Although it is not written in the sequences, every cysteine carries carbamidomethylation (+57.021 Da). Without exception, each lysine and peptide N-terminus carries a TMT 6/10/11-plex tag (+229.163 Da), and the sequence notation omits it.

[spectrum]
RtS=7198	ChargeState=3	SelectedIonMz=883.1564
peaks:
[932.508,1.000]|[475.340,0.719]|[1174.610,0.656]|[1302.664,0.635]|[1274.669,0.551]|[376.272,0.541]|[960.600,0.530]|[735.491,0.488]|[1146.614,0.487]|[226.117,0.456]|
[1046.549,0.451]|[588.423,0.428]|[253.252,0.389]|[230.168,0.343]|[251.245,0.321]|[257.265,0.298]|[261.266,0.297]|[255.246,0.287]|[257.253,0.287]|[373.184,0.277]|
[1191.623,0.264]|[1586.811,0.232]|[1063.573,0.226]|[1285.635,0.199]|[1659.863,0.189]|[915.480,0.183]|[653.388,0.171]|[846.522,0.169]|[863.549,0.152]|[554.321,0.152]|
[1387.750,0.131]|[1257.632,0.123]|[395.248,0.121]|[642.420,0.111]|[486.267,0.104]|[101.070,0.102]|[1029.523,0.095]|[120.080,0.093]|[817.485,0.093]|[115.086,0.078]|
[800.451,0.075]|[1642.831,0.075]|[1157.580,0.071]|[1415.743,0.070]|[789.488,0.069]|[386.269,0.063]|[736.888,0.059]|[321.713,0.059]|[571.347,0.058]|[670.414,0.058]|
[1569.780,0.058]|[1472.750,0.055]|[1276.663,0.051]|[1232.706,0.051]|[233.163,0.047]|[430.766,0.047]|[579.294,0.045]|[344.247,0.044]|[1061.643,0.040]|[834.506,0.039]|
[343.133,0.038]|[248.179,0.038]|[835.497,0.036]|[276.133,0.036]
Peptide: RGQVFDNQQIGNTPQFIVK (99%)
Precursor mass error: -6.6 ppm
Cleavages seen: 17 of 18
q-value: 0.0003
Source protein: Elongation factor 2 (MGAL_10B026869, A0A8B6EYD8)
Order taken from the database: G2-Q3
Explained peaks: y1 at 376.272 | y2 at 475.340 | y3 at 588.423 | y4 at 735.491 | y5 at 863.549 | y6 at 960.600 | y7 at 1061.643 | y9 at 1232.706 | b1 at 386.269 | b3 at 571.347 | b4 at 670.414 | b5 at 817.485 | b6 at 932.508 | b7 at 1046.549 | b8 at 1174.610 | b9 at 1302.664 | b10 at 1415.743 | b11++ at 736.888 | b12 at 1586.811 | y5-NH3 at 846.522 | b3-NH3 at 554.321 | b4-NH3 at 653.388 | b5-NH3 at 800.451 | b6-NH3 at 915.480 | b7-NH3 at 1029.523 | b8-NH3 at 1157.580 | b8-NH3++ at 579.294 | b9-NH3 at 1285.635 | b12-NH3 at 1569.780 | a4 at 642.420 | a5 at 789.488 | a8 at 1146.614 | a9 at 1274.669 | a10 at 1387.750 | internal PQ at 226.117 | internal QF at 276.133 | internal PQF at 373.184 | internal PQFI at 486.267 | immonium Q at 101.070 | immonium F at 120.080 | cleaved tag at 230.168

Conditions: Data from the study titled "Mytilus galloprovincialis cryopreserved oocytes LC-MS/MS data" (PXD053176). Biological source: Mytilus galloprovincialis. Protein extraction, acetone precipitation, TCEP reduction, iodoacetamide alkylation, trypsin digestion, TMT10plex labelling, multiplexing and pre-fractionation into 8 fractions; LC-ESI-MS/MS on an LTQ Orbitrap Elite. Recorded for this sample: material: oocytes; multiplexed conditions: seawater control, DMSO 1.5 M, ethylene glycol 1.5 M, each cryoprotectant with flash freezing or monitored slow freezing; fraction: 7. The digestion used trypsin. Data were collected on LTQ Orbitrap Elite.